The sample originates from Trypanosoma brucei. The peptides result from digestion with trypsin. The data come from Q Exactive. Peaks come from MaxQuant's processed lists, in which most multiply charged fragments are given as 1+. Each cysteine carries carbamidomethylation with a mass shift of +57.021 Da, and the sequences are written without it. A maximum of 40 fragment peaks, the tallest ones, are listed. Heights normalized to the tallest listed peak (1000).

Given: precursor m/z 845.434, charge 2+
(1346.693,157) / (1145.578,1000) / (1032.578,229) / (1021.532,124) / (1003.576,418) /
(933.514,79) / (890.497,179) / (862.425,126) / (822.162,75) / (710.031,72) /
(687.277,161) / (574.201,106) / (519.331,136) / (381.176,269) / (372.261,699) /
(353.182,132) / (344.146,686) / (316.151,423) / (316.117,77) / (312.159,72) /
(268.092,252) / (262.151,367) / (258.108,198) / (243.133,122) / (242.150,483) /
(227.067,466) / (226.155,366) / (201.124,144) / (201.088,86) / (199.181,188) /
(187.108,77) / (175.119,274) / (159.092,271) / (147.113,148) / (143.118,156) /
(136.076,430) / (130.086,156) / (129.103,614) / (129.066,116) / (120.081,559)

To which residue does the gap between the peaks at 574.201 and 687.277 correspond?
Here the gap is 113.076, a match for leucine or isoleucine (L/I) with its residue mass of 113.084.

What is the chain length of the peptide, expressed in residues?
14 residues long.

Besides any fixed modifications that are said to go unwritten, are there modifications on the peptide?
Yes, this peptide carries acetylation on the N-terminus.

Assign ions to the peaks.
147.113: y1 +K
372.261: y3 +PK
519.331: y4 +F
890.497: y7 +EEL
1003.576: y8 +I
344.146: b3 +[Acetyl]-SDV
574.201: b5 +DD
687.277: b6 +L
129.103: y1-H2O
130.086: y1-NH3
227.067: b2-H2O
316.151: a3
120.081: immonium F

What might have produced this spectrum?
[Acetyl]-SDVDDLIEELFPKK
ID confidence: near certain

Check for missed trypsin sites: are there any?
1 left uncut: after K13.